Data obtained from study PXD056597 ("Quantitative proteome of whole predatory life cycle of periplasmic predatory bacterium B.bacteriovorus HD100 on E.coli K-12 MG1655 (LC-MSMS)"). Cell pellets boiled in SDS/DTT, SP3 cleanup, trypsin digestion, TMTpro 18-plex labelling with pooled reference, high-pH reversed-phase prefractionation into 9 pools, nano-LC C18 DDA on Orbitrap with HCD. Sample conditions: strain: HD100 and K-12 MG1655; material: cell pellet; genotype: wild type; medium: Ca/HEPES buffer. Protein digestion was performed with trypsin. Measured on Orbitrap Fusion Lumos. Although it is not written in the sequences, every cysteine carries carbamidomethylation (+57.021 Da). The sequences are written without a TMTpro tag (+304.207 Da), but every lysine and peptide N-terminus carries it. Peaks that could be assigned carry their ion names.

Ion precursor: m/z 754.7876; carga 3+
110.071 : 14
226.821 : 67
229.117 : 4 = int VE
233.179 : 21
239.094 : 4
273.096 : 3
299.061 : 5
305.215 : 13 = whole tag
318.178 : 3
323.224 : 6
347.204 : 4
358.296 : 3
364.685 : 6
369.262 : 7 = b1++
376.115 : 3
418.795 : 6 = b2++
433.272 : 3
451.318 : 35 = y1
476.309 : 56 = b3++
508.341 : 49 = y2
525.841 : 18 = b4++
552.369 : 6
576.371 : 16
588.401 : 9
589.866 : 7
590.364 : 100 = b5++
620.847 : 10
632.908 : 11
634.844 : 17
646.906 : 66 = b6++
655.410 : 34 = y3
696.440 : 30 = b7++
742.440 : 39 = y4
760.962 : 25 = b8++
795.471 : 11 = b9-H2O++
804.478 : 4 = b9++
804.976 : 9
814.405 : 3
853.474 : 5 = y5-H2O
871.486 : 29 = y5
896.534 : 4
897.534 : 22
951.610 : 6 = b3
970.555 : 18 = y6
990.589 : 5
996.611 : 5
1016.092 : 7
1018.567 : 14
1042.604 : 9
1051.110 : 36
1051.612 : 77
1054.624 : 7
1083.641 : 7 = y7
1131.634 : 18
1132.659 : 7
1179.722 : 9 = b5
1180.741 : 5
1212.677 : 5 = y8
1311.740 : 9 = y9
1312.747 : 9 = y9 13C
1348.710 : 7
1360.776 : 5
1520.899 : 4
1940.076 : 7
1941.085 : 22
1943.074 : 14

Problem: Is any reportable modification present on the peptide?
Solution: No.

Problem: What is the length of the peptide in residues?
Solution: 12 residues in total.

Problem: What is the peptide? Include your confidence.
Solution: KVDVEIVESFGK - very strong, 99%

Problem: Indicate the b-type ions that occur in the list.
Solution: b1, b2, b3, b4, b5, b6, b7, b8 and b9.

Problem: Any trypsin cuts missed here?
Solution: No cut occurred after K1, so the count is 1.

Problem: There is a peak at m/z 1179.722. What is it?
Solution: The identity of the m/z 1179.722 peak is b5: the first 5 residues (KVDVE), charge 1+.

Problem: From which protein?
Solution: trypsin (Bd0035, Q6MRP0), residues 197 to 208.